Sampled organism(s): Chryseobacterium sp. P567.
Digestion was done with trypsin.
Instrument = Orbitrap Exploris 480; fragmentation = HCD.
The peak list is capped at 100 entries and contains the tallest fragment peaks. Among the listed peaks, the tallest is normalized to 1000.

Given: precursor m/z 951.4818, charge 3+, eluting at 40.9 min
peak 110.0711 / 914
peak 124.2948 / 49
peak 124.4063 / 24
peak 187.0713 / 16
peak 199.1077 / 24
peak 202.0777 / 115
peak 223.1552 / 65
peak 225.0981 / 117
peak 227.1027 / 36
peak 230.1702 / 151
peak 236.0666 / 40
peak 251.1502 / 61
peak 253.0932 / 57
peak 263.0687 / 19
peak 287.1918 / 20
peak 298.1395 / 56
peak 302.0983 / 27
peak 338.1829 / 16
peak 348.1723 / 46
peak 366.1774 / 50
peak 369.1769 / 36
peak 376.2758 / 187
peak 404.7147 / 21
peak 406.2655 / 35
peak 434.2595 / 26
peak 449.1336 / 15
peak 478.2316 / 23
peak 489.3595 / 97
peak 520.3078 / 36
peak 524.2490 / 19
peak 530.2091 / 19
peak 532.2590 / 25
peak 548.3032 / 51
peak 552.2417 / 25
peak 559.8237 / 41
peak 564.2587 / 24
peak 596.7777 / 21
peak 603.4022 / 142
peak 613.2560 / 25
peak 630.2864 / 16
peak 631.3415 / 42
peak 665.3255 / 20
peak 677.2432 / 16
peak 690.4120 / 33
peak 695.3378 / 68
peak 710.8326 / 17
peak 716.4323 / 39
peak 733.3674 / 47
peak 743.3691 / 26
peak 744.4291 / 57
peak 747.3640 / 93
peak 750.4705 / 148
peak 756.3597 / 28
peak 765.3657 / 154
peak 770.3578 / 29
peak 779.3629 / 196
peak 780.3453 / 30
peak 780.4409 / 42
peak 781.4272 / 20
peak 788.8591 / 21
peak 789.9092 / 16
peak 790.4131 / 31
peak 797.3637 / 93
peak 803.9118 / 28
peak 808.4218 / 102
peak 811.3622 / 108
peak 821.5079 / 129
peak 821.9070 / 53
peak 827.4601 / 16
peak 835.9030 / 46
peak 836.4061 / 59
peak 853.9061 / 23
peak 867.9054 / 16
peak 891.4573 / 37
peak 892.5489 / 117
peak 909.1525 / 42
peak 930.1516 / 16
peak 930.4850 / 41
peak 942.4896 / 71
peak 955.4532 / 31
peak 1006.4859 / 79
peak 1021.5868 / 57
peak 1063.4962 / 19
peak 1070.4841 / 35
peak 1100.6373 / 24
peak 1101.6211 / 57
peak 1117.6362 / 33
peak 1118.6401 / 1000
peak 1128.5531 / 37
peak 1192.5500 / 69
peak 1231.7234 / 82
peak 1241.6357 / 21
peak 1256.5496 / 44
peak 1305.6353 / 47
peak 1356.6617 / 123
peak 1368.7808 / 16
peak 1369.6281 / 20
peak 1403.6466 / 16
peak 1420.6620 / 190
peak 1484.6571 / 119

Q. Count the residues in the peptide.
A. Residues: 21.

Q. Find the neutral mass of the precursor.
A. 2851.424 Da; that is (m/z − 1.00728) times 3.

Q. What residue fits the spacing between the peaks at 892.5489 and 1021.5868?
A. Observed difference: 129.0379. Matching residue: glutamate (E). Residue mass: 129.0426.

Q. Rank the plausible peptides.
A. [TMT6plex]-GFNM[Oxidation]IM[Oxidation]DGELDHLPEAAFNLK[TMT6plex]
Confidence: 0.99

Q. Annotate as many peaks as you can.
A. y1 = 376.2758 | y2 = 489.3595 | y3 = 603.4022 | y4 = 750.4705 | y5 = 821.5079 | y6 = 892.5489 | y7 = 1021.5868 | y8 = 1118.6401 | y8++ = 559.8237 | y9 = 1231.7234 | y10 = 1368.7808 | b1 = 287.1918 | b2 = 434.2595 | b3 = 548.3032 | b4 = 695.3378 | b5 = 808.4218 | b6 = 955.4532 | b7 = 1070.4841 | b9 = 1256.5496 | b10 = 1369.6281 | b11 = 1484.6571 | b12++ = 811.3622 | b13++ = 867.9054 | y8-H2O = 1100.6373 | y8-NH3 = 1101.6211 | b4-CH4SO = 631.3415 | b5-H2O = 790.4131 | b6-CH4SO = 891.4573 | b7-CH4SO = 1006.4859 | b9-CH4SO = 1192.5500 | b10-CH4SO = 1305.6353 | b11-CH4SO = 1420.6620 | a2 = 406.2655 | a3 = 520.3078 | precursor-CH4SO+++ = 930.1516 | internal GE = 187.0713 | internal PE-CO = 199.1077 | internal HL-CO = 223.1552 | internal DH-CO = 225.0981 | internal PE = 227.1027 | internal HL = 251.1502 | internal DH = 253.0932 | internal M[Oxidation]D = 263.0687 | internal PEA = 298.1395 | internal DGE = 302.0983 | internal LDH = 366.1774 | internal PEAA = 369.1769 | internal M[Oxidation]DGE = 449.1336 | internal PEAAFN = 630.2864 | H immonium = 110.0711 | cleaved tag = 230.1702 | precursor-CH4SO+++ 13C = 930.4850

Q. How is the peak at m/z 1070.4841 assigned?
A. The m/z 1070.4841 peak is b7, meaning the first 7 residues (GFNMIMD), charge 1+.